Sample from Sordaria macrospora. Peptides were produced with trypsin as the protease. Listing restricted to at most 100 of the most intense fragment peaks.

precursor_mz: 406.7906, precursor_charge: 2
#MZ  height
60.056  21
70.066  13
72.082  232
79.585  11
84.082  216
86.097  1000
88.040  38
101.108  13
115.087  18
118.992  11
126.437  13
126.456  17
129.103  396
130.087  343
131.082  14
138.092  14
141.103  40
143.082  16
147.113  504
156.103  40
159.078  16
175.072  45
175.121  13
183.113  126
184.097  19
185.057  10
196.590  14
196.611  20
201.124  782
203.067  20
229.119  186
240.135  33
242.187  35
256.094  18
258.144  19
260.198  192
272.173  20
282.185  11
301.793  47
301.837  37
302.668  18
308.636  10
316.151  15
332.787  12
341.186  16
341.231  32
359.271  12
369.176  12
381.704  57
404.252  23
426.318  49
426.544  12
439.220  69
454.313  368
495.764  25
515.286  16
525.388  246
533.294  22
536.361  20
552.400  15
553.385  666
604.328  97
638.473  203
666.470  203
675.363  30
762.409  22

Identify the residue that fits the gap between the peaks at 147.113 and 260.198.
The spacing comes out at 113.085. That corresponds to leucine or isoleucine (L/I), residue mass 113.084.

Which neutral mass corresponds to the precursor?
811.567 Da, the result of (m/z minus 1.00728) times 2.

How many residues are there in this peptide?
It contains 7 residues.

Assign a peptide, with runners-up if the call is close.
RALLVLK - 95%

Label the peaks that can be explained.
72.082 imm. V
84.082 imm. K-NH3
86.097 imm. L/I
101.108 imm. K
129.103 y1-H2O+
130.087 y1-NH3+
147.113 y1+
242.187 y2-H2O+
260.198 y2+
341.231 b3+
426.318 a4+
454.313 b4+
525.388 a5+
536.361 b5-NH3+
553.385 b5+
638.473 a6+
666.470 b6+

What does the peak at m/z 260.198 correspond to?
m/z 260.198 corresponds to y2+, i.e. the last 2 residues (LK), charge 1+.

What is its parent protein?
Oxysterol-binding protein (SMACR_04218, A0A8S8ZQZ7), residues 74 to 80.